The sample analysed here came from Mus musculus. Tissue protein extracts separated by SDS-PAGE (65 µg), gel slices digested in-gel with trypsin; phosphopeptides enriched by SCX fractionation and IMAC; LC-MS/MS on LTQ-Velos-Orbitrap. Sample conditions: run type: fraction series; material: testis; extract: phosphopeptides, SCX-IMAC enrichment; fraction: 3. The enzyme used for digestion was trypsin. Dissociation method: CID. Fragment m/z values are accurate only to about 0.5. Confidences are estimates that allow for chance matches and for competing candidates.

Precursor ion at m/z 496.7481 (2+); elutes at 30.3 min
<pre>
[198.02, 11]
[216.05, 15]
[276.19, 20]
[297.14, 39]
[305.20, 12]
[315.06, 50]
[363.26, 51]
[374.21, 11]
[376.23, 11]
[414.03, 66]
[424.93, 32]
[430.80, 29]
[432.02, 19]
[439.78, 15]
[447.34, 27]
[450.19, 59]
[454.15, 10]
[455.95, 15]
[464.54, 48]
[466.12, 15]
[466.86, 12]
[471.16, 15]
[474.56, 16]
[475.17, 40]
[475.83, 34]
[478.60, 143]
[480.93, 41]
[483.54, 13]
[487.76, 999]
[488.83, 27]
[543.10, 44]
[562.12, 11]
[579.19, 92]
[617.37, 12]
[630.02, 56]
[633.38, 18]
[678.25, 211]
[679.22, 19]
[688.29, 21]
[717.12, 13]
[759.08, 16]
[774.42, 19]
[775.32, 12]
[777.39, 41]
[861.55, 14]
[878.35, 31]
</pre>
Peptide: [Carbamyl]-ATVVESSEK - fairly confident, 90%
Modified residues: carbamylation on the N-terminus; Chemical formula: C40H69N11O18; Theoretical neutral mass: 991.4822 Da; Precursor mass error: -0.6 ppm; Explained intensity: 68%; Cleavages seen: 6 of 8; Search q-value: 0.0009; Protein match: 14-3-3 protein gamma (Ywhag, P61982); Protein's organism: Mus musculus; Order not shown by the fragments: S7-K9
Annotation:
363.26	y3 +SEK
450.19	y4 +S
579.19	y5 +E
678.25	y6 +V
777.39	y7 +V
878.35	y8 +T
315.06	b3 +[Carbamyl]-ATV
414.03	b4 +V
543.10	b5 +E
297.14	b3-H2O
487.76	precursor-H2O++
679.22	y6 isotope